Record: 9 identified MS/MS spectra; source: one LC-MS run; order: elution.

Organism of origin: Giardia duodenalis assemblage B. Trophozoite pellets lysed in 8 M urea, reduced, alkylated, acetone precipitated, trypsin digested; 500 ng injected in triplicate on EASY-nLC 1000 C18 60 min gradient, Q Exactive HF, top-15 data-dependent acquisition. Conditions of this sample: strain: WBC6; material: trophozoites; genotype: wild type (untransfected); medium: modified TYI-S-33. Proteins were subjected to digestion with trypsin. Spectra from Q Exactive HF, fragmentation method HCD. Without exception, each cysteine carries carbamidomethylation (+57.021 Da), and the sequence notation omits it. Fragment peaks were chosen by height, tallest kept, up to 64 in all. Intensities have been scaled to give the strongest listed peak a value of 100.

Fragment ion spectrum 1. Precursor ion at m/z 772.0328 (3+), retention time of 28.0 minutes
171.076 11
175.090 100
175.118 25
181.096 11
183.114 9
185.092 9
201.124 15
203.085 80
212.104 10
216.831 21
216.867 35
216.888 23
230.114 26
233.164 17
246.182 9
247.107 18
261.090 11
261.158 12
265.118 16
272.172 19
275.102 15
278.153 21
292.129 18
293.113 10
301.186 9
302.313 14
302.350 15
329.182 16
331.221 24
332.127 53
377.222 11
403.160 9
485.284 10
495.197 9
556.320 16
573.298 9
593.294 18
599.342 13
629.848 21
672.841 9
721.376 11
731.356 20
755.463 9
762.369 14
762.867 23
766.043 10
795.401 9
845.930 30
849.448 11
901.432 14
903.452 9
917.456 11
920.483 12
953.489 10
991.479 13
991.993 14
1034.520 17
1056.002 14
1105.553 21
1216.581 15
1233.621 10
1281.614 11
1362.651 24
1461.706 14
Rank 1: AMEYQTQVEQANAQKTDVMK via the M+1 peak, secure, 99%
Molecular formula: C96H157N27O35S2 | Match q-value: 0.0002
Ion assignments:
a2 175.09
b2 203.09
internal QT-H2O 212.10
internal QT 230.11
internal ME 261.09
internal EY-CO 265.12
internal EY-H2O 275.10
y2 278.15
internal YQ 292.13
internal EY 293.11
internal TQV 329.18
b3 332.13
y3 377.22
b4 495.20
y5 593.29
y12-H2O 2+ 672.84
y14 2+ 795.40
y15 2+ 845.93
y7 849.45
y16-NH3 2+ 901.43
y8-NH3 903.45
y8 920.48
y17 2+ 991.48
y9 1034.52
y18 2+ 1056.00
y10 1105.55
y11-NH3 1216.58
y11 1233.62
y12 1362.65

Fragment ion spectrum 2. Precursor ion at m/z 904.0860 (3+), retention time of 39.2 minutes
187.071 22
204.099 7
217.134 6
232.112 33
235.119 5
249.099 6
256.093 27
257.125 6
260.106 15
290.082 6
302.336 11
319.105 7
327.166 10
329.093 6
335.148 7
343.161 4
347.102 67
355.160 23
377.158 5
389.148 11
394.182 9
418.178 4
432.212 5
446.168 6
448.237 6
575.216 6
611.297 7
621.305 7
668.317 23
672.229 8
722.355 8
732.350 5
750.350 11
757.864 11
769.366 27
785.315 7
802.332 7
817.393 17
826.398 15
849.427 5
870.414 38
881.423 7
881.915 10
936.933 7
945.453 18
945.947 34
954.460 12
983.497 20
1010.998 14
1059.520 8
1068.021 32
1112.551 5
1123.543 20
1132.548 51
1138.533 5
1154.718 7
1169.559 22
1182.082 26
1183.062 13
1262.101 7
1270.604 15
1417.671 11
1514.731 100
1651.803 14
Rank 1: GECVENIQQHPFTGELTTGYICR via the M+1 peak, secure, 99%
Molecular formula: C115H177N33O39S2 | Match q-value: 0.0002
Ion assignments:
b2 187.07
internal CV-CO 232.11
internal HP 235.12
internal QQ 257.13
internal CV 260.11
internal EC 290.08
a3 319.11
b3-H2O 329.09
y2 335.15
internal VEN 343.16
b3 347.10
internal ECV 389.15
internal QQH 394.18
a4 418.18
b4 446.17
y3 448.24
b5 575.22
y4 611.30
y5 668.32
b6-NH3 672.23
y13 2+ 757.86
y6 769.37
b7-NH3 785.32
b7 802.33
y14-H2O 2+ 817.39
y14 2+ 826.40
y7 870.41
y15-H2O 2+ 881.42
y15-NH3 2+ 881.92
y16-H2O 2+ 945.45
y16-NH3 2+ 945.95
y16 2+ 954.46
y8 983.50
y17 2+ 1011.00
y18-NH3 2+ 1059.52
y18 2+ 1068.02
y9 1112.55
y19-H2O 2+ 1123.54
y19 2+ 1132.55
y10 1169.56
y20 2+ 1182.08
y21 2+ 1262.10
y11 1270.60
y12 1417.67
y13 1514.73
y14 1651.80

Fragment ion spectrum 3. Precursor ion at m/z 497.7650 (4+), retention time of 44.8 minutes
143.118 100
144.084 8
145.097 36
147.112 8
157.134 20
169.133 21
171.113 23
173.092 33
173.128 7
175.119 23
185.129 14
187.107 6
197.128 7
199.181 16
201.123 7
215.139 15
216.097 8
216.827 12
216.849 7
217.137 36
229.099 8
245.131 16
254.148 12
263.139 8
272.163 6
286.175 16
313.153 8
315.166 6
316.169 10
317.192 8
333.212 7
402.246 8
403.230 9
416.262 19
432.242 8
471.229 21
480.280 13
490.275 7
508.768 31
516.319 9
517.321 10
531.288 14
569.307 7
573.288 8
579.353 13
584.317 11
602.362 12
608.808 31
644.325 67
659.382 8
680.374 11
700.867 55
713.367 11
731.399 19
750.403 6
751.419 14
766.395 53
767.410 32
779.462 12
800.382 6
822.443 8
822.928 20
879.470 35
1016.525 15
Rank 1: GITALMLAAEHGYKDVAAR via the M+1 peak, secure, 99%
Molecular formula: C87H143N25O26S | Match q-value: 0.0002
Ion assignments:
a2 143.12
internal TA-CO 145.10
internal AL-CO 157.13
b2 171.11
internal TA 173.09
y1 175.12
internal AL 185.13
internal IT-H2O 197.13
internal IT 215.14
internal LM-CO 217.14
internal LM 245.13
b3-H2O 254.15
b3 272.16
internal ITA 286.18
internal ALM 316.17
y3 317.19
y4 416.26
y9 2+ 508.77
y5 531.29
b6-H2O 569.31
y10 2+ 573.29
y11 2+ 608.81
y12 2+ 644.33
y6 659.38
y13 2+ 700.87
y14 2+ 766.40
y7 822.44
y15 2+ 822.93
y8 879.47
y9 1016.53

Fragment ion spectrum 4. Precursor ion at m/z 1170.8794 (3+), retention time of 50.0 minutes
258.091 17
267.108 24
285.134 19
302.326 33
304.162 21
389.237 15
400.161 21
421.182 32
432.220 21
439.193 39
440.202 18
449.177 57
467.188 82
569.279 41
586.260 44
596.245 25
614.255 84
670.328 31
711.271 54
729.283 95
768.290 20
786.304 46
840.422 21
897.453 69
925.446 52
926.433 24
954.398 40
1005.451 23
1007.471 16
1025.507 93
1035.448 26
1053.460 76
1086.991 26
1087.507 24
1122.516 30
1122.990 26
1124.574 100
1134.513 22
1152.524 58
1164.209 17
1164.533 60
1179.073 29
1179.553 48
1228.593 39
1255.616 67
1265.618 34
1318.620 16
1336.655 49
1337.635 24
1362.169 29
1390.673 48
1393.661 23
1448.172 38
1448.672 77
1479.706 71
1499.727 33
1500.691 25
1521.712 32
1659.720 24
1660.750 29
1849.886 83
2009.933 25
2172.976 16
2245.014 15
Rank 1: EAEHFDGPAVVLAYCPCISHMVQGGLTHQER via the M+2 peak, secure, 99%
Molecular formula: C151H230N44O47S3 | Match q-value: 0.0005
Ion assignments:
internal CP 258.09
internal EH 267.11
internal HF 285.13
y2 304.16
internal HFD 400.16
y3 432.22
a4 439.19
b4-H2O 449.18
b4 467.19
y4 569.28
a5 586.26
b5-H2O 596.25
b5 614.26
y5 670.33
b6-H2O 711.27
b6 729.28
b7-H2O 768.29
b7 786.30
y7 840.42
y8 897.45
y16 2+ 925.45
b9 954.40
y17 2+ 1005.45
y9 1025.51
b10-H2O 1035.45
b10 1053.46
y18 2+ 1086.99
y19 2+ 1122.52
y10 1124.57
b11-H2O 1134.51
b11 1152.52
prec-H2O 3+ 1164.21
prec-NH3 3+ 1164.53
y20 2+ 1179.07
y21 2+ 1228.59
y11 1255.62
b12 1265.62
b13-H2O 1318.62
b13 1336.66
y24 2+ 1362.17
y25 2+ 1390.67
y26 2+ 1448.17
y26 2+ M+1 1448.67
y13 1479.71
b14 1499.73
y27 2+ 1521.71
b15 1659.72
y16 1849.89
y17 2009.93
y18 2172.98

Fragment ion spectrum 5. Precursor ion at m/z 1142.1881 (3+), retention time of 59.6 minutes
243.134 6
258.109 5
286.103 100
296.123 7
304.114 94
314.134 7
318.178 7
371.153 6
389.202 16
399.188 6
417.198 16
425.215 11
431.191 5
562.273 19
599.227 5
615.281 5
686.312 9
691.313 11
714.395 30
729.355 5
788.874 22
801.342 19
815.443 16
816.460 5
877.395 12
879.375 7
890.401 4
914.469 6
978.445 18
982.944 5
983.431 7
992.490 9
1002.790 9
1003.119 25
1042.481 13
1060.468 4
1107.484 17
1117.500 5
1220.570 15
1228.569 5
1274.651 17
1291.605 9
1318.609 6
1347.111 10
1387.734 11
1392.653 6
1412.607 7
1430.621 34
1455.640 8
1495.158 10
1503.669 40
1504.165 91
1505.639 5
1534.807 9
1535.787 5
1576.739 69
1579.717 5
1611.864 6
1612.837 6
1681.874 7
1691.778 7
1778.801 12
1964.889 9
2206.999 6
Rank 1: SSEIPSEGPFADLQWSDPSTALETWEHSYR via the M+2 peak, secure, 99%
Molecular formula: C152H216N38O53 | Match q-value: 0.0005
Ion assignments:
internal EI 243.13
b3-H2O 286.10
internal PSE-H2O 296.12
b3 304.11
internal PSE 314.13
a4 389.20
b4-H2O 399.19
b4 417.20
y3 425.22
internal EGPF 431.19
y4 562.27
internal PSEGPF 615.28
y5 691.31
y13 2+ 788.87
y6 877.40
y7 978.45
y16 2+ 982.94
y8 1107.48
y9 1220.57
y10 1291.61
y22 2+ 1318.61
y23 2+ 1347.11
y11 1392.65
y26-NH3 2+ 1495.16
y26 2+ 1503.67
y26 2+ M+1 1504.17
y13 1576.74
y14 1691.78
y15 1778.80
y16 1964.89

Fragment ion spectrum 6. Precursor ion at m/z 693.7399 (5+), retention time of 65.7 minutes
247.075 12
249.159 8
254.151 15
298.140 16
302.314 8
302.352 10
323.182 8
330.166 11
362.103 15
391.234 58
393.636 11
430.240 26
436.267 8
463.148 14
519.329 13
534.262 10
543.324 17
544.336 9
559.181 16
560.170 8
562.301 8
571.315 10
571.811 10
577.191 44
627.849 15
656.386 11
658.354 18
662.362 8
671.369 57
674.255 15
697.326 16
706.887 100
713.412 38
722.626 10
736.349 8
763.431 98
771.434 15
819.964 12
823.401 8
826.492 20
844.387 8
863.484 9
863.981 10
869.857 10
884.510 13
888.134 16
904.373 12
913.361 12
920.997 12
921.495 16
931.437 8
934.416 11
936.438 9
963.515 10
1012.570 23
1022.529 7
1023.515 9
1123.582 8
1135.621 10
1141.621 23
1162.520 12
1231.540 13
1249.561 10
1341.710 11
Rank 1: MDDTNPEAESKEYIDSILASIEWLGHKPFK via the M+1 peak, secure, 99%
Molecular formula: C155H235N37O51S | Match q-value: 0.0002
Ion assignments:
b2 247.08
internal PEA 298.14
internal GHK 323.18
internal SIE 330.17
b3 362.10
y3 391.23
internal LGHK 436.27
b4 463.15
y4 519.33
b5-H2O 559.18
b5-NH3 560.17
y9-H2O 2+ 562.30
y9 2+ 571.32
y9 2+ M+1 571.81
b5 577.19
y10 2+ 627.85
y5 656.39
y11-H2O 2+ 662.36
y11 2+ 671.37
b6 674.26
y12 2+ 706.89
y6 713.41
y13 2+ 763.43
y14 2+ 819.96
y7 826.49
y15 2+ 863.48
y15 2+ M+1 863.98
b15 2+ 869.86
b16-H2O 2+ 904.37
b16 2+ 913.36
y16 2+ 921.00
y16 2+ M+1 921.50
y8 1012.57
y19 2+ 1123.58
y9 1141.62
y11 1341.71

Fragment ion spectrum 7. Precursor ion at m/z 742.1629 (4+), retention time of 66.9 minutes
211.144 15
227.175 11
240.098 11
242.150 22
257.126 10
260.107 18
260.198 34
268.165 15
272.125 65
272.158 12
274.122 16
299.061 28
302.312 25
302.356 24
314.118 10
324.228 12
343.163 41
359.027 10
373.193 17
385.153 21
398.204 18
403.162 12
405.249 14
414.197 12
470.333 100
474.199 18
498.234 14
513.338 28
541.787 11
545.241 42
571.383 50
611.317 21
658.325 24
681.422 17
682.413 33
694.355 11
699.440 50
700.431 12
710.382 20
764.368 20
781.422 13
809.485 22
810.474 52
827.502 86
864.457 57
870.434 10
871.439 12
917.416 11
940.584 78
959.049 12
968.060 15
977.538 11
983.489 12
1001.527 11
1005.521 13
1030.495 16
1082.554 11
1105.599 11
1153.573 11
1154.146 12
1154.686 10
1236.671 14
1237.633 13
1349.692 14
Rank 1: AAEAMAIMQIPDRELVATLLQQTPLLK via the M+1 peak, secure, 99%
Molecular formula: C131H226N34O39S2 | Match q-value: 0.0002
Ion assignments:
internal IP 211.14
internal LL 227.18
internal QI 242.15
internal QQ 257.13
internal MQ 260.11
y2 260.20
b3 272.13
internal VAT 272.16
internal AMA 274.12
internal PLL 324.23
b4 343.16
internal IMQ 373.19
internal AEAM 403.16
y7-H2O 2+ 405.25
y4 470.33
b5 474.20
internal PDRE 498.23
b6 545.24
y5 571.38
internal PDREL 611.32
b7 658.33
y6-H2O 681.42
y6-NH3 682.41
y6 699.44
internal PDRELV 710.38
b14 2+ 764.37
y7-H2O 809.49
y7-NH3 810.47
y7 827.50
b16 2+ 870.43
b9 917.42
y8 940.58
y17-H2O 2+ 959.05
y17 2+ 968.06
b10 1030.50
y20 2+ 1154.15

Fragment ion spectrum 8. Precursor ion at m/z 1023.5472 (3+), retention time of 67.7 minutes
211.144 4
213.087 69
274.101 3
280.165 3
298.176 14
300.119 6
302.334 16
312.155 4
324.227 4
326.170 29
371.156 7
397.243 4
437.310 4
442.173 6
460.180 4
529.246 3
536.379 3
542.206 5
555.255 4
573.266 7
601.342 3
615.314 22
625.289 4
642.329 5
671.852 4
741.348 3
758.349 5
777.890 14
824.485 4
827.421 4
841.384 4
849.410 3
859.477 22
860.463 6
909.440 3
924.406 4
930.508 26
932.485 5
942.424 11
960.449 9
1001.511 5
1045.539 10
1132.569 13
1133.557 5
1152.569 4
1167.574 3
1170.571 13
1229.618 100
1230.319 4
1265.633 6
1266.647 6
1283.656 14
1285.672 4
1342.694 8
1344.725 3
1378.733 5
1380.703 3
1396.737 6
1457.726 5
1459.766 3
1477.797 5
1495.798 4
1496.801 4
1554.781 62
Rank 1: DGTWLGQTTPLLLVP(+15.99)DIPSDAPLTEIMR via the M+3 peak, probable, 90%
Molecular formula: C137H221N33O44S
Ion assignments:
internal PL 211.14
b3 274.10
internal IPS-H2O 280.17
internal IPS 298.18
internal PSD 300.12
internal PLL 324.23
internal DIP 326.17
internal PSDA 371.16
internal PLLL 437.31
b4-H2O 442.17
b4 460.18
internal PLLLV 536.38
b5-H2O 555.26
b5 573.27
y11 2+ 615.31
y12 2+ 671.85
b7 758.35
b8-H2O 841.38
y7 859.48
y8 930.51
b9-H2O 942.42
b9 960.45
y9 1045.54
y10 1132.57
b11-H2O 1152.57
b11 1170.57
y11 1229.62
b12-H2O 1265.63
b12-NH3 1266.65
b12 1283.66
y12 1342.69
b13-H2O 1378.73
b13 1396.74
y13 1457.73
b14-H2O 1477.80
b14 1495.80
b14 M+1 1496.80

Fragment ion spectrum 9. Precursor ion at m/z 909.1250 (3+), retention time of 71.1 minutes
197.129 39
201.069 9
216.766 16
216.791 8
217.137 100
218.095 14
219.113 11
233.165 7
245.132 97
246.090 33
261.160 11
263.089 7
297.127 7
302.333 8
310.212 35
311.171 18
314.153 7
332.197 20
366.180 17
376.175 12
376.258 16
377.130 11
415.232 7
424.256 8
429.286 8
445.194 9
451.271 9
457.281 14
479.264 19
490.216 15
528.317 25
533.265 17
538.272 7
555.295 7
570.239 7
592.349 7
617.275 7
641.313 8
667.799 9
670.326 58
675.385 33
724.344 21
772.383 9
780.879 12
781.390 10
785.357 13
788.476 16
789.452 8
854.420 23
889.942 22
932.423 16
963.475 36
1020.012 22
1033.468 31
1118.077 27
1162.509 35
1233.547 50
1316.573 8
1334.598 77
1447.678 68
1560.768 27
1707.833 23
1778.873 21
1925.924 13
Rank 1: LMMNPVLFAFILTAETFDHGSVDR via the M+1 peak, secure, 99%
Molecular formula: C124H190N30O35S2 | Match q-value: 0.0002
Ion assignments:
internal PV 197.13
a2 217.14
internal MN-CO 218.10
internal FA 219.11
internal LF-CO 233.17
b2 245.13
internal MN 246.09
internal LF 261.16
internal MM 263.09
internal PVL 310.21
internal NPV 311.17
internal LFA 332.20
internal FAF 366.18
b3 376.18
internal MMN 377.13
internal NPVL 424.26
internal PVLF 457.28
internal LFAF 479.26
b4 490.22
internal PVLFA 528.32
y5 533.27
b5-NH3 570.24
y11 2+ 617.28
y12 2+ 667.80
y6 670.33
internal PVLFAF 675.39
y13 2+ 724.34
y14-NH3 2+ 772.38
y14 2+ 780.88
y7 785.36
y15 2+ 854.42
y16 2+ 889.94
y8 932.42
y17 2+ 963.48
y18 2+ 1020.01
y9 1033.47
y20 2+ 1118.08
y10 1162.51
y11 1233.55
y12-H2O 1316.57
y12 1334.60
y13 1447.68
y14 1560.77
y15 1707.83
y16 1778.87
y17 1925.92